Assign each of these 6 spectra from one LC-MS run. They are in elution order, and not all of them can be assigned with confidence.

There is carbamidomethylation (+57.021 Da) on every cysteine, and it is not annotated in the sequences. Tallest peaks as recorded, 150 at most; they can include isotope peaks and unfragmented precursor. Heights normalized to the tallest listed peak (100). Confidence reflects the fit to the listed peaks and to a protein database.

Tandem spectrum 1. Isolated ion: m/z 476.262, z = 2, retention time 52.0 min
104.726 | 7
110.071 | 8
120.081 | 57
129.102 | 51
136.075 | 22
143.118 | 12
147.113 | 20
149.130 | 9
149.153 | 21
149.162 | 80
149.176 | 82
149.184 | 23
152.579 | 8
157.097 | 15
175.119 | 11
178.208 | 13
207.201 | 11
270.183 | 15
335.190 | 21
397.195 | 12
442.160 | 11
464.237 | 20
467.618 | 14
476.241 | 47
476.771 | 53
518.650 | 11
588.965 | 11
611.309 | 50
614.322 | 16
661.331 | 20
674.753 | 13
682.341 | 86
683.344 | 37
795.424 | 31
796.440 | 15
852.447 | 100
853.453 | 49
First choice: VGLAFESTK (99%)
PTMs: none | Cleavages seen: 7 of 8 | Order not fixed by the main ion series: S7-T8
Fragment annotation: 120.08 Imm-F | 129.10 a2 | 147.11 y1 | 157.10 b2 | 270.18 b3 | 335.19 y3 | 464.24 y4 | 611.31 y5 | 682.34 y6 | 683.34 y6+i | 795.42 y7 | 852.45 y8 | 853.45 y8+i

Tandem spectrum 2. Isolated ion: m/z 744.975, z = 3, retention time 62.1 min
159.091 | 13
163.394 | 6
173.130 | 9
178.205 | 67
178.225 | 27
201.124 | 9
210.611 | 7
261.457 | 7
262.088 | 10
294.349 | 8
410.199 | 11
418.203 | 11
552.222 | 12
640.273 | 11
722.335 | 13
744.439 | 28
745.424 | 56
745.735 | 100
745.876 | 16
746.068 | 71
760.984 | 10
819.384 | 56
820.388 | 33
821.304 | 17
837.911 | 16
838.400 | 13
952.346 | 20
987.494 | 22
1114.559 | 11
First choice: M(+15.99)HSMNGFMYGNQPGLNMCK (50%) or MHSM(+15.99)NGFMYGNQPGLNMCK (35%)
The peaks do not settle the modification site.
Fragment annotation for the leading candidate: 410.20 y7^2 | 552.22 y4 | 722.34 y6 | 819.38 y7 | 820.39 y7+i | 821.30 b7 | 952.35 b8

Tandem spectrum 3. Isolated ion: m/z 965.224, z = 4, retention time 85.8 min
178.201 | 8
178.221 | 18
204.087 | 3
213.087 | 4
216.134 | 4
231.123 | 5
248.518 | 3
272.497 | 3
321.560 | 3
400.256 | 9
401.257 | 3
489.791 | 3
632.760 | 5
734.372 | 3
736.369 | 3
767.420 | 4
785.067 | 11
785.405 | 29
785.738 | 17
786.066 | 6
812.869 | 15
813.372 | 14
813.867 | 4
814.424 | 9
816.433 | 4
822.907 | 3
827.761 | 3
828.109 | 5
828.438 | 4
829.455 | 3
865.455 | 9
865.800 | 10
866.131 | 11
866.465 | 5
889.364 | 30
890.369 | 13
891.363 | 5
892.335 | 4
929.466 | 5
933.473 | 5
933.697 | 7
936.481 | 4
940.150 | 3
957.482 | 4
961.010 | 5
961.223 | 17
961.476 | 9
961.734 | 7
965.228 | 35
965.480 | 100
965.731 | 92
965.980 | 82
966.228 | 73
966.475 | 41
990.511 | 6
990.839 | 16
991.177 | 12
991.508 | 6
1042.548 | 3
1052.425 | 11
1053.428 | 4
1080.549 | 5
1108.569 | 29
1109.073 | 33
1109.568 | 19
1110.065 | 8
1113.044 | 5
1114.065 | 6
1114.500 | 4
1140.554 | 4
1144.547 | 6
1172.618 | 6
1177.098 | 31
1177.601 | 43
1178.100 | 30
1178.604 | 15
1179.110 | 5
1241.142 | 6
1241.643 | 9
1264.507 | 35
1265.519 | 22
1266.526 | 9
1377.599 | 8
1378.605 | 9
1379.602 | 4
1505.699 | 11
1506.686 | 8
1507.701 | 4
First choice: CSLRPCDYPDIKHGGLYYESMRRPYFPVPVGK (90%)
PTMs: only the fixed ones | Cleavages seen: 8 of 31 | Order not fixed by the main ion series: C1-D7, P9-D10, G14-E19, S20-V28, P29-K32
Fragment annotation: 213.09 internal PD | 400.26 y4 | 401.26 y4+i | 632.76 b10^2 | 767.42 y13^2 | 785.07 y20^3 | 785.41 y20^3+i | 785.74 y20^3+2i | 786.07 y20^3+3i | 812.87 b13-H2O^2 | 813.37 b13-H2O^2+i | 813.87 b13-H2O^2+2i | 827.76 y21^3 | 865.46 y22^3 | 889.36 b7 | 890.37 b7+i | 965.23 prec^4 | 965.48 prec^4+i | 965.73 prec^4+2i | 965.98 prec^4+3i | 990.51 y25^3 | 990.84 y25^3+i | 991.18 y25^3+2i | 991.51 y25^3+3i | 1042.55 y17-H2O^2 | 1052.43 b8 | 1053.43 b8+i | 1108.57 y19^2 | 1109.07 y19^2+i | 1109.57 y19^2+2i | 1110.07 y19^2+3i | 1177.10 y20^2 | 1177.60 y20^2+i | 1178.10 y20^2+2i | 1178.60 y20^2+3i | 1241.14 y21^2 | 1241.64 y21^2+i | 1264.51 b10 | 1265.52 b10+i | 1266.53 b10+2i | 1377.60 b11 | 1378.61 b11+i | 1379.60 b11+2i | 1505.70 b12

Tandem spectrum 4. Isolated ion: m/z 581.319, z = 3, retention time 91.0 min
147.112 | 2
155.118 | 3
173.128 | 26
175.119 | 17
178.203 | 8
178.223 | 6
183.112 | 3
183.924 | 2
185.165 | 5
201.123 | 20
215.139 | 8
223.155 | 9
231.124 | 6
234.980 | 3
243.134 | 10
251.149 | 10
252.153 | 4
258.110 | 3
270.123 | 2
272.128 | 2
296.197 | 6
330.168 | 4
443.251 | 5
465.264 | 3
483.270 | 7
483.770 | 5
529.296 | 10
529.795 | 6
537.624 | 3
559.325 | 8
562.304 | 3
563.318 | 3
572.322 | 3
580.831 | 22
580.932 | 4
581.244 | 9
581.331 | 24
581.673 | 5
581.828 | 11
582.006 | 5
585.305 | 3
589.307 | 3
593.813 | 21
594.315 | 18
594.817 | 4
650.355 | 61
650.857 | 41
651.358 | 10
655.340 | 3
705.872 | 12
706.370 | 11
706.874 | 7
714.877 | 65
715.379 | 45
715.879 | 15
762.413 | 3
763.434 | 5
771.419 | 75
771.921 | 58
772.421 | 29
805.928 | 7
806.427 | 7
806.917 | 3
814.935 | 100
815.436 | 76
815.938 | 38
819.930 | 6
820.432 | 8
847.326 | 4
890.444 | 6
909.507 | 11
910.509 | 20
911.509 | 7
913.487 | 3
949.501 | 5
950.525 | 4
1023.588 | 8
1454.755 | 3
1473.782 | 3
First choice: LSLEIEQLELQRDR (99%)
PTMs: none | Cleavages seen: 8 of 13 | Order not fixed by the main ion series: L8-D13
Fragment annotation: 173.13 a2 | 175.12 y1 | 183.11 b2-H2O | 201.12 b2 | 215.14 internal LE-CO | 243.13 internal LE | 258.11 internal EQ | 296.20 b3-H2O | 330.17 internal SLE | 443.25 b4 | 465.26 y7^2 | 529.30 y8^2 | 529.80 y8^2+i | 585.31 y9-NH3^2 | 593.81 y9^2 | 594.32 y9^2+i | 594.82 y9^2+2i | 650.36 y10^2 | 650.86 y10^2+i | 651.36 y10^2+2i | 705.87 y11-H2O^2 | 706.37 y11-H2O^2+i | 706.87 y11-H2O^2+2i | 714.88 y11^2 | 715.38 y11^2+i | 715.88 y11^2+2i | 762.41 y12-H2O^2 | 771.42 y12^2 | 771.92 y12^2+i | 772.42 y12^2+2i | 805.93 y13-H2O^2 | 806.43 y13-H2O^2+i | 814.94 y13^2 | 815.44 y13^2+i | 815.94 y13^2+2i

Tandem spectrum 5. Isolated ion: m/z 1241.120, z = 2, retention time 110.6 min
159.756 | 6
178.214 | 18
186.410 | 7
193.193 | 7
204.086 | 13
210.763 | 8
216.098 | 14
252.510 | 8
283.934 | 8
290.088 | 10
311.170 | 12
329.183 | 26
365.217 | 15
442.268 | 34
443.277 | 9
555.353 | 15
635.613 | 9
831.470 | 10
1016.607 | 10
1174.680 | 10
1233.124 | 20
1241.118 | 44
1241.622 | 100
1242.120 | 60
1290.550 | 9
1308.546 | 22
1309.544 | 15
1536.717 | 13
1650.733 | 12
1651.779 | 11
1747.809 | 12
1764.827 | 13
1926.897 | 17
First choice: NTLIIYLDKVSHSEDDCIAFK (90%)
PTMs: only the fixed ones | Cleavages seen: 7 of 20 | Order not fixed by the main ion series: N1-T2, Y6-L7, D8-V10, S11-I18, A19-K21
Fragment annotation: 216.10 b2 | 311.17 b3-H2O | 329.18 b3 | 365.22 y3 | 442.27 b4 | 555.35 b5 | 1241.12 prec^2 | 1241.62 prec^2+i | 1242.12 prec^2+2i | 1290.55 y11-H2O | 1308.55 y11 | 1309.54 y11+i | 1650.73 y14 | 1926.90 y16

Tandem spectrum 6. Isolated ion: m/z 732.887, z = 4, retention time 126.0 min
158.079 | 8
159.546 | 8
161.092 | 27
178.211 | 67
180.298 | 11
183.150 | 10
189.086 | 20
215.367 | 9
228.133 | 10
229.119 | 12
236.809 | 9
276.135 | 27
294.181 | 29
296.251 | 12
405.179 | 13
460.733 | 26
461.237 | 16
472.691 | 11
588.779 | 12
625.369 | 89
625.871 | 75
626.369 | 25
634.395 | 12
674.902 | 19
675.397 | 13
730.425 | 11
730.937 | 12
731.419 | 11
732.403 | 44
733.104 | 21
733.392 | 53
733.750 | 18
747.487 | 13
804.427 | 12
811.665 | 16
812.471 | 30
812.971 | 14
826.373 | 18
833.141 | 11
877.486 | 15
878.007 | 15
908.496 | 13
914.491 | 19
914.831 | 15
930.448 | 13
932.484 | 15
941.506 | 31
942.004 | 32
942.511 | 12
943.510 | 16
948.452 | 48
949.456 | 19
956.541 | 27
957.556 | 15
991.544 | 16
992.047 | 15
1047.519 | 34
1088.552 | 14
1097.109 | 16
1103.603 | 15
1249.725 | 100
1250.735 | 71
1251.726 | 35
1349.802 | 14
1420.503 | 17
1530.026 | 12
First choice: TSNNPHSPIVEEFQVPYNKLQVIFK (90%)
PTMs: none | Cleavages seen: 9 of 24 | Order not fixed by the main ion series: T1-S2, N3-I9, F13-Q14, P16-L20, Q21-I23, F24-K25
Fragment annotation: 161.09 a2 | 189.09 b2 | 228.13 internal QV | 229.12 internal VE | 276.14 internal FQ | 294.18 y2 | 405.18 internal EFQ | 588.78 b11^2 | 625.37 y10^2 | 625.87 y10^2+i | 626.37 y10^2+2i | 634.40 y5 | 674.90 y11^2 | 730.43 y12-NH3^2 | 812.47 y13^2 | 812.97 y13^2+i | 930.45 b9-H2O | 941.51 y15^2 | 942.00 y15^2+i | 942.51 y15^2+2i | 948.45 b9 | 949.46 b9+i | 1047.52 b10 | 1249.73 y10 | 1250.74 y10+i

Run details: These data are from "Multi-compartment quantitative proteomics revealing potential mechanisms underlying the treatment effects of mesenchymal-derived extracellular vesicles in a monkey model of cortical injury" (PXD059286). The sample is from Macaca mulatta. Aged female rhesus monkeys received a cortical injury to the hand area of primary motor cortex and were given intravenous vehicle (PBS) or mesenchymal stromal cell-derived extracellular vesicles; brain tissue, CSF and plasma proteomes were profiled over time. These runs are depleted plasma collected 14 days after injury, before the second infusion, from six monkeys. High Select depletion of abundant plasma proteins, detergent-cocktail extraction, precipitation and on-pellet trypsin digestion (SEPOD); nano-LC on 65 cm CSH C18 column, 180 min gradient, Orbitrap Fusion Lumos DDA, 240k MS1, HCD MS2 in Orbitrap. Recorded for this sample: material: depleted plasma; health: cortical injury of primary motor cortex; time: 14 days after injury (before second infusion). Digest: trypsin. Peptides were fragmented with HCD and the spectra were recorded on Orbitrap Fusion Lumos.